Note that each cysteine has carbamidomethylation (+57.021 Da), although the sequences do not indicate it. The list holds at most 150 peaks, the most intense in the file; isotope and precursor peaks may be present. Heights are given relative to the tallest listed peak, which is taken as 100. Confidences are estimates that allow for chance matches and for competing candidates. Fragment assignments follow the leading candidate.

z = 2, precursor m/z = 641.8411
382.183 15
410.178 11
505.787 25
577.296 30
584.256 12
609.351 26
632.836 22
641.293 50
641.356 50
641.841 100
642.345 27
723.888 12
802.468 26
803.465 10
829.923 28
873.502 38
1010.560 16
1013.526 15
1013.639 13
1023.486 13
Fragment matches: 802.47 -> y8+; 873.50 -> y9+ +A; 1010.56 -> y10+ +H; 505.79 -> y10++; 410.18 -> b4+; 1023.49 -> b11+; 382.18 -> a4+; 632.84 -> precursor-H2O++; 641.84 -> precursor++; 642.35 -> precursor++ isotope; 803.47 -> y8+ isotope
Matches:
1) GSQHATALEGALK (confidence 0.90)
Mods: none; Calculated monoisotopic mass: 1281.6677 Da; Intensity explained: 56%; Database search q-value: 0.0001; Protein: glutamine--fructose-6-phosphate transaminase (isomerizing) (CTHT_0003740, G0RZP9); Location: 617-629; Neutral mass: 1281.668 Da

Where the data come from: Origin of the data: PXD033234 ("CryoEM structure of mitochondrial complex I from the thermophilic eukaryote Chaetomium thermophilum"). This sample is of Thermochaetoides thermophila origin. Sample details: material: purified mitochondrial complex I. Digestion protease: trypsin. Instrument: Orbitrap Fusion Lumos; fragmentation: HCD.